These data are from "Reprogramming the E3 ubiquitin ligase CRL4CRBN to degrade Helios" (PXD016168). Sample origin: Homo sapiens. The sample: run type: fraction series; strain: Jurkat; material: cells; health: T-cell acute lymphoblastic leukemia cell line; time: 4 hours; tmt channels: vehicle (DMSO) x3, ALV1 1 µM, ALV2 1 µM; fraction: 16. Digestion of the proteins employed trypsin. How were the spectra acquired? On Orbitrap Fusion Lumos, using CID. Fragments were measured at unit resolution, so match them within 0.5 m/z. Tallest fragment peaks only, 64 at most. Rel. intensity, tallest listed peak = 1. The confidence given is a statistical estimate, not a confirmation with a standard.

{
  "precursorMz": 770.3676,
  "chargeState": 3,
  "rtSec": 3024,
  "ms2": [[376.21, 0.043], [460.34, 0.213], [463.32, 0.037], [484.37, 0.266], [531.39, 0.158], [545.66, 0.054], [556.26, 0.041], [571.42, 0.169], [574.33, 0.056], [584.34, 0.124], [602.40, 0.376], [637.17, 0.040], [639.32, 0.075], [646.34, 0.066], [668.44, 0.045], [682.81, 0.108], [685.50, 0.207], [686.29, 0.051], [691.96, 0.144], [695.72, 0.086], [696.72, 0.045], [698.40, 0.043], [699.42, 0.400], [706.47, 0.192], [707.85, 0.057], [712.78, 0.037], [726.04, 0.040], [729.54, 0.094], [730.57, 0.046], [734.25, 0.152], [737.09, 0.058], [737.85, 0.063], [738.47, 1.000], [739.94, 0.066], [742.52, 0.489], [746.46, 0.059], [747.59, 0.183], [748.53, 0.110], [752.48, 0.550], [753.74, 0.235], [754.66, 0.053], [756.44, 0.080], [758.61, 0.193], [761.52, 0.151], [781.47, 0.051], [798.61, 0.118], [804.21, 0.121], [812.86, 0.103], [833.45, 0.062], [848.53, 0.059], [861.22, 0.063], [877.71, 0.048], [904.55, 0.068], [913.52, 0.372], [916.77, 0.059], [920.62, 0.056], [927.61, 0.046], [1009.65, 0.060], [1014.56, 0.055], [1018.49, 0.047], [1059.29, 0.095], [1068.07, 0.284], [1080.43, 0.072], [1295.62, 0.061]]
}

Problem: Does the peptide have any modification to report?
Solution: Yes, specifically a TMT 6/10/11-plex tag on the N-terminus and carbamidomethylation on C8.

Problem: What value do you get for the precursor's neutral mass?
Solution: From (m/z − 1.00728) × 3 we get 2308.081 Da.

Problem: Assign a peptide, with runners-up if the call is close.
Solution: (+229.16)-GSTDNESC(+57.02)TNSELNSPLVR
Confidence in the match: 99%
Alternatives: none

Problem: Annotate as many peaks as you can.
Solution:
* 484.37 = y4
* 571.42 = y5
* 668.44 = y6-17
* 682.81 = b11-18(2+)
* 685.50 = y6
* 691.96 = b11(2+)
* 695.72 = y12(2+)
* 738.47 = y13(2+)
* 747.59 = b12-18(2+)
* 756.44 = b12(2+)
* 798.61 = y7
* 812.86 = b13(2+)
* 833.45 = b6
* 904.55 = b15-18(2+)
* 913.52 = b15(2+)
* 920.62 = b7
* 927.61 = y8
* 1009.65 = b17-18(2+)
* 1014.56 = y9
* 1018.49 = b17(2+)
* 1059.29 = b18-18(2+)
* 1068.07 = b18(2+)
* 1080.43 = b8
* 1295.62 = b10

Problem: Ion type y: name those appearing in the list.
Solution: y4, y5, y6, y7, y8, y9, y12 and y13.

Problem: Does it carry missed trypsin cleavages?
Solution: Missed cleavages: none.

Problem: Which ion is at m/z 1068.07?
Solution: m/z 1068.07 is identified as b18(2+), representing the first 18 residues (GSTDNESCTNSELNSPLV), charge 2+.